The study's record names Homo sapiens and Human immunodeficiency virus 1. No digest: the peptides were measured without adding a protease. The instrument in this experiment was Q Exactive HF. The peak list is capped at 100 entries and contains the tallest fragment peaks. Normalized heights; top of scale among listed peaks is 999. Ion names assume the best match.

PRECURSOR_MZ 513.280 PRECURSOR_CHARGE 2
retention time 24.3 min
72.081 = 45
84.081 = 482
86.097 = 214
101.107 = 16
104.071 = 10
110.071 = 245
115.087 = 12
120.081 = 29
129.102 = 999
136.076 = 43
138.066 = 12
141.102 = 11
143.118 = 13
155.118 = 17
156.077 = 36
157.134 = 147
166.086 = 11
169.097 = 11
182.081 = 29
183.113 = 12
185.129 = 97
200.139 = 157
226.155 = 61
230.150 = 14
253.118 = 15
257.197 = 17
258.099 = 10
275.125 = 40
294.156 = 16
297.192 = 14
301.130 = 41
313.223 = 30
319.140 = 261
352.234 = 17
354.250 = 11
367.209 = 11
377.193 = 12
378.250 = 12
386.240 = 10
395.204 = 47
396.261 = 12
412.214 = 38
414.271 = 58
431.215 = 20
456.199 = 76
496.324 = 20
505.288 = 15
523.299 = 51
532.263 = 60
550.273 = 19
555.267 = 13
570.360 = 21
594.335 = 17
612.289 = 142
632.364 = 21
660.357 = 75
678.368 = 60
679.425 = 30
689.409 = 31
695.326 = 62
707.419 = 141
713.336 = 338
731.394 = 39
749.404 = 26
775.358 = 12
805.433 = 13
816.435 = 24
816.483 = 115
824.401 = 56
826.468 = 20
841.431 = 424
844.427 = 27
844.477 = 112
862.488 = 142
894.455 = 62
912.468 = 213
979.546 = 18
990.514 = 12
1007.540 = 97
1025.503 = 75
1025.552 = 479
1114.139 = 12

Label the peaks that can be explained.
182.081 y1 +Y | 319.140 y2 +H | 456.199 y3 +H | 555.267 y4 +V | 612.289 y5 +G | 713.336 y6 +T | 841.431 y7 +K | 912.468 y8 +A | 185.129 b2 +LA | 313.223 b3 +K | 414.271 b4 +T | 570.360 b6 +GV | 707.419 b7 +H | 844.477 b8 +H | 301.130 y2-H2O | 695.326 y6-H2O | 824.401 y7-NH3 | 412.214 y7-H2O++ | 894.455 y8-H2O | 396.261 b4-H2O | 689.409 b7-H2O | 826.468 b8-H2O | 157.134 a2 | 679.425 a7 | 816.483 a8 | 1025.552 p | 200.139 AK internal | 230.150 KT internal | 275.125 HH internal | 294.156 GVH internal | 386.240 KTGV internal | 395.204 TGVH internal | 431.215 GVHH internal | 72.081 imm. V | 84.081 imm. K-NH3 | 86.097 imm. L/I | 101.107 imm. K | 110.071 imm. H | 136.076 imm. Y

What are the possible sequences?
LAKTGVHHY, probability 99%

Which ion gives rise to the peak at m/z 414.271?
The peak at m/z 414.271 is b4: the first 4 residues (LAKT), charge 1+.

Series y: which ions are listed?
y1, y2, y3, y4, y5, y6, y7 and y8.

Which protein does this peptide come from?
Large ribosomal subunit protein eL30 (RPL30, P62888, Homo sapiens), residues 66 to 74.

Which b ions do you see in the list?
b2, b3, b4, b6, b7 and b8.